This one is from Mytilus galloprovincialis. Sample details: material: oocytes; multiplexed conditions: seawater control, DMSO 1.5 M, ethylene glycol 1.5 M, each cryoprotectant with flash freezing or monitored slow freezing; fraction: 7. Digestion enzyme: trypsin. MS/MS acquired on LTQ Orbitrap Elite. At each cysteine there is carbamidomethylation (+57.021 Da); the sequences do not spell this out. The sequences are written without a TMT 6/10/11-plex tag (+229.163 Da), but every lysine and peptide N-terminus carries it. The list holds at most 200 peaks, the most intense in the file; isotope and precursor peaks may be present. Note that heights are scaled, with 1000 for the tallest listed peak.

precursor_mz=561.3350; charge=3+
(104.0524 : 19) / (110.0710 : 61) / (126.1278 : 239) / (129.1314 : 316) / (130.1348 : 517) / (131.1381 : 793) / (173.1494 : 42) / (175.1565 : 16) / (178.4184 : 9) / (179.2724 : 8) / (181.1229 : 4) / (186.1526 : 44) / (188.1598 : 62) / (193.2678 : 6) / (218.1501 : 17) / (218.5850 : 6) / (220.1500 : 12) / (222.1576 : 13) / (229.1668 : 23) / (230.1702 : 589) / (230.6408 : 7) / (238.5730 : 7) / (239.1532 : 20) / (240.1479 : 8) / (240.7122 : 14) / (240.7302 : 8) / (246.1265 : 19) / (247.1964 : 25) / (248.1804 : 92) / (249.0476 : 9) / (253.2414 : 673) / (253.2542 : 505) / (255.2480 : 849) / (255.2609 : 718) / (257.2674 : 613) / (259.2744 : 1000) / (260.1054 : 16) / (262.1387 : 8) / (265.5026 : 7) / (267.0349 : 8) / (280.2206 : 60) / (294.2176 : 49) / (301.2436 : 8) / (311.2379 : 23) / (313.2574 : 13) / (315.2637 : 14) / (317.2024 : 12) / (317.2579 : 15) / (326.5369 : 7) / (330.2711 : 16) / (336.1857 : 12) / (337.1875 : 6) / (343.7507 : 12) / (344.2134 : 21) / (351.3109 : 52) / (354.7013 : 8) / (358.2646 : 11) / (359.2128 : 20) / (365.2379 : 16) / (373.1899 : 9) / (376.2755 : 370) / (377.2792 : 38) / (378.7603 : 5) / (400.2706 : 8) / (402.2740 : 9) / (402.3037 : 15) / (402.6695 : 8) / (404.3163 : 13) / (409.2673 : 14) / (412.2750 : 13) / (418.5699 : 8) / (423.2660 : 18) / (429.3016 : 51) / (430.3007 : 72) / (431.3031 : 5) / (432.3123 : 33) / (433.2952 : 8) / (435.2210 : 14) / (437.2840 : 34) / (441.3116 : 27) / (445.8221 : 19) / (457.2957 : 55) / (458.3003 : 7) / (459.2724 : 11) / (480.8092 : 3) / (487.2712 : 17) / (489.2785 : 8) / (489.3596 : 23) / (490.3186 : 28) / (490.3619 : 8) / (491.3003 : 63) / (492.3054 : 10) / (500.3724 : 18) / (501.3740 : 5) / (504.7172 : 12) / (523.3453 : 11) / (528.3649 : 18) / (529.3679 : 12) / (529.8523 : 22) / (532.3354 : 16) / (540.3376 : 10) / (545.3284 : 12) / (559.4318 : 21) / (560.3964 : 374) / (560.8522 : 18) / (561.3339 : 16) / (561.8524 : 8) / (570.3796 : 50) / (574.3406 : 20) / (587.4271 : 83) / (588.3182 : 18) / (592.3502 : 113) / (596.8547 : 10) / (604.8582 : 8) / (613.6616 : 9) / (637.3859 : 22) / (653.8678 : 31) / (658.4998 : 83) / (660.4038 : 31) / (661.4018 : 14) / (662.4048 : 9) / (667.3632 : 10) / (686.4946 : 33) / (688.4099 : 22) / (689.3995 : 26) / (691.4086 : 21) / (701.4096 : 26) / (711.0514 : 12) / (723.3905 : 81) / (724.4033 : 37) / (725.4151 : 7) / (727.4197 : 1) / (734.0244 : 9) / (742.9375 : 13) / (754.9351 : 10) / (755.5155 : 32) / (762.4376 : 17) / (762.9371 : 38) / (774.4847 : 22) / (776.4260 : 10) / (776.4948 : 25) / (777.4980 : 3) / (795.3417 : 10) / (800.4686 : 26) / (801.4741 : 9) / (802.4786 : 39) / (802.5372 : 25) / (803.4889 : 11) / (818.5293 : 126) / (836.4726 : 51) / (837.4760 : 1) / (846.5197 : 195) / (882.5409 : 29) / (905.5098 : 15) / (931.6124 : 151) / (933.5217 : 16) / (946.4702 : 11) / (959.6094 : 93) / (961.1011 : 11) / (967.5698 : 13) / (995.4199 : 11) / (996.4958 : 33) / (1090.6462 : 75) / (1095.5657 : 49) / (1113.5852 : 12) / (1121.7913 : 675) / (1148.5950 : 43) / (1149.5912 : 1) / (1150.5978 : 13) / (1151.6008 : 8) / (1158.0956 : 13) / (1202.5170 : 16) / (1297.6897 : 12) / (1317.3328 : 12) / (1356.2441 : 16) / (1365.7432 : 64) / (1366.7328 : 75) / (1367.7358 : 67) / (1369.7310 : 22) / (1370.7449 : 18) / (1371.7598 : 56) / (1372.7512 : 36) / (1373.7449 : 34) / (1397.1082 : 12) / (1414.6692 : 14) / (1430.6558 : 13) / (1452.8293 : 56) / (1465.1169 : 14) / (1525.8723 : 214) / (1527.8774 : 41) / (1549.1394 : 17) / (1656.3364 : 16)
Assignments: y1 +K at 376.2755; y2 +D at 491.3003; y3 +T at 592.3502; y4 +M at 723.3905; y5 +L at 836.4726; y6 +C at 996.4958; y7 +V at 1095.5657; b1 +K at 587.4271; b1^2 at 294.2176; b2 +V at 686.4946; b2^2 at 343.7507; b3 +C at 846.5197; b4 +L at 959.6094; b5 +M at 1090.6462; b7^2 +TD at 653.8678; y1-H2O at 358.2646; y3-H2O at 574.3406; a1 at 559.4318; a2 at 658.4998; a3 at 818.5293; a4 at 931.6124; parent^3 at 561.3339; M immonium at 104.0524; tag ion at 230.1702; tag reporter at 126.1278; tag reporter at 129.1314; tag reporter at 130.1348; tag reporter at 131.1381; y1 iso1 at 377.2792; y2 iso1 at 492.3054; y5 iso1 at 837.4760
Candidate: KVCLMTDK 99%
Mods: only the fixed ones
Molecular formula: C65[13C]12H135N14[15N]3O19S2
Calculated monoisotopic mass: 1680.9875 Da
Error: -2.6 ppm
Cleavages seen: 7 of 7
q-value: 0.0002
Protein: Hydroxyacid-oxoacid transhydrogenase (MGAL_10B011767, A0A8B6DRB8)
Residues: 76-83
Taxon: Mytilus galloprovincialis
Measured neutral mass: 1680.983 Da